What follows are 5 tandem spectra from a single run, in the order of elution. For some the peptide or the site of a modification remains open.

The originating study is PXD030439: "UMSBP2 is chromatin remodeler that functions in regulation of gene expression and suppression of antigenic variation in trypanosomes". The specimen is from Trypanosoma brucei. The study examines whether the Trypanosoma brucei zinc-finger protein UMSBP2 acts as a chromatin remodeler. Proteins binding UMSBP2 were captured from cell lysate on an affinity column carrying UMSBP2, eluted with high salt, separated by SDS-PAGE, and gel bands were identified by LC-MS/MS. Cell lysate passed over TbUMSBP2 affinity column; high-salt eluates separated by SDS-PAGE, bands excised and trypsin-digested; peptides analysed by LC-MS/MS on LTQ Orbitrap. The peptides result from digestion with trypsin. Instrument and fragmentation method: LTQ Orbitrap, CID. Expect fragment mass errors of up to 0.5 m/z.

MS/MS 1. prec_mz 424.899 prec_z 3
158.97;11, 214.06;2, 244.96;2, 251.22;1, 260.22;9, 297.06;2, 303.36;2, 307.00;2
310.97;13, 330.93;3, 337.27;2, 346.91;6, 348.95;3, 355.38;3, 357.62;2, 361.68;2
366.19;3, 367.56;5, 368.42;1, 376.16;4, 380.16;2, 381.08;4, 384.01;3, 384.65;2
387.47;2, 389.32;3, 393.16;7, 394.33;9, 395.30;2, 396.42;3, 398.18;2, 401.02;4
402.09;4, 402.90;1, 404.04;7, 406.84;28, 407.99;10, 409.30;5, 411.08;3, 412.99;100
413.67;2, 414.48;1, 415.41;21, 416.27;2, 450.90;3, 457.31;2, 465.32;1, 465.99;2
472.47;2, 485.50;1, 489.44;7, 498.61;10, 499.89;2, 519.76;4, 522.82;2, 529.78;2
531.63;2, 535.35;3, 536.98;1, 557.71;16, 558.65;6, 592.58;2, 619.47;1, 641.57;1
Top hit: not identified

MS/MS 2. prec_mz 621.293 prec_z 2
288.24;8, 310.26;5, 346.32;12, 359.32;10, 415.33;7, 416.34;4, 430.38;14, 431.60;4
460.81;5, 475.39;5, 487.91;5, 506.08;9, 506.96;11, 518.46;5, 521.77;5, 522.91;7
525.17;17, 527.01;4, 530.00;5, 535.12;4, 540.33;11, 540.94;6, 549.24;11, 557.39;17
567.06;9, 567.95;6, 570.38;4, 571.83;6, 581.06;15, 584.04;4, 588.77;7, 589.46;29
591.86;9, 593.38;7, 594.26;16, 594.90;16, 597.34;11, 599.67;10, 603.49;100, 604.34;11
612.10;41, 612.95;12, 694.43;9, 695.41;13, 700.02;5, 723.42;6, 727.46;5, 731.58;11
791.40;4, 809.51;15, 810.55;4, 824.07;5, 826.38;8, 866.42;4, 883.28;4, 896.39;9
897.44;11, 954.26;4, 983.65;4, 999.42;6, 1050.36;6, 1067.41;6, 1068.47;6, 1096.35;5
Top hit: GSNSSDTYAALR
Confidence: 0.99
Protein match: Phytanoyl-CoA dioxygenase (Tb10.70.7450, Q38CG4)
Species: Trypanosoma brucei
Peaks accounted for: 288.24 (y2); 346.32 (b4); 359.32 (y3); 415.33 (b5-H2O); 430.38 (y4); 540.33 (y10-H2O^2); 593.38 (y5); 612.10 (p-H2O^2); 694.43 (y6); 791.40 (y7-H2O); 809.51 (y7); 810.55 (y7 13C); 866.42 (b9-NH3); 883.28 (b9); 896.39 (y8); 983.65 (y9); 1067.41 (b11)

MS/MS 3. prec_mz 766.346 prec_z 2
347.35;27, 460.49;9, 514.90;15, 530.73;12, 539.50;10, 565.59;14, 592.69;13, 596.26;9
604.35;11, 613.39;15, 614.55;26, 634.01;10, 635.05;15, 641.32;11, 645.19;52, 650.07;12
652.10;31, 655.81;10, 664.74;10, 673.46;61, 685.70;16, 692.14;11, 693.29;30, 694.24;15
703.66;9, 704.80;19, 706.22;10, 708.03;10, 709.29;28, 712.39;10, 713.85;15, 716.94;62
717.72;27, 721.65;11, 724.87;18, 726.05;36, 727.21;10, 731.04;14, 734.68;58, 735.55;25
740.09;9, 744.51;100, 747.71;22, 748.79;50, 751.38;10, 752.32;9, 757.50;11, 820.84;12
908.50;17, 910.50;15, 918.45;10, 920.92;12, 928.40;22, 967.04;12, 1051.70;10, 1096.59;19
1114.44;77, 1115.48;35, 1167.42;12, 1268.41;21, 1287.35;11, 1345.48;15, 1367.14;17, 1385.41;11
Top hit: not identified

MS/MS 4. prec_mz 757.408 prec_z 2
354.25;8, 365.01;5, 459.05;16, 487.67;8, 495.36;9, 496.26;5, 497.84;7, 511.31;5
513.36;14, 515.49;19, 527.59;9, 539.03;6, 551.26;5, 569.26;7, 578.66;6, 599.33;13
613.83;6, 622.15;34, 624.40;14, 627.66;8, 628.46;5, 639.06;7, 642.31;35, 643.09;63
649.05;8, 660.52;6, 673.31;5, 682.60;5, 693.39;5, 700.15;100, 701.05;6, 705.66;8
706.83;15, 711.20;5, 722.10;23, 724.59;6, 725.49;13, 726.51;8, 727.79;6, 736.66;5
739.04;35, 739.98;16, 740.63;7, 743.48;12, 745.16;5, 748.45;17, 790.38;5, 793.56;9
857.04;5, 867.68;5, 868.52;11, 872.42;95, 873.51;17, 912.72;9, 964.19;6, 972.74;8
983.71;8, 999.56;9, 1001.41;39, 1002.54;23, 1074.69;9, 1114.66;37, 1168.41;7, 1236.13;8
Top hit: unidentified

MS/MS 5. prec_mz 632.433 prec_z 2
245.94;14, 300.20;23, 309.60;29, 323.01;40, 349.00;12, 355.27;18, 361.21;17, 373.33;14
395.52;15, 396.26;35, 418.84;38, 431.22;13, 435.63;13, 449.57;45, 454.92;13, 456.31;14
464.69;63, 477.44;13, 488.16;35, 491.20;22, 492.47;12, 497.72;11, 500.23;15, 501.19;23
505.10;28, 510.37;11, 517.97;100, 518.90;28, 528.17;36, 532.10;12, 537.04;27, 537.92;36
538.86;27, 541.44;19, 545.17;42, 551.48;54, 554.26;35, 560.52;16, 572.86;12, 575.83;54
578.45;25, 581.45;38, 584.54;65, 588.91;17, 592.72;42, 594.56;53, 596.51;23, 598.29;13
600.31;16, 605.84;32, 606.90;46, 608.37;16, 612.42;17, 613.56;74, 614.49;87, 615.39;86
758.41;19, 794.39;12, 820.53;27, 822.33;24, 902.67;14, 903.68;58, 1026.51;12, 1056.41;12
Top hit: unknown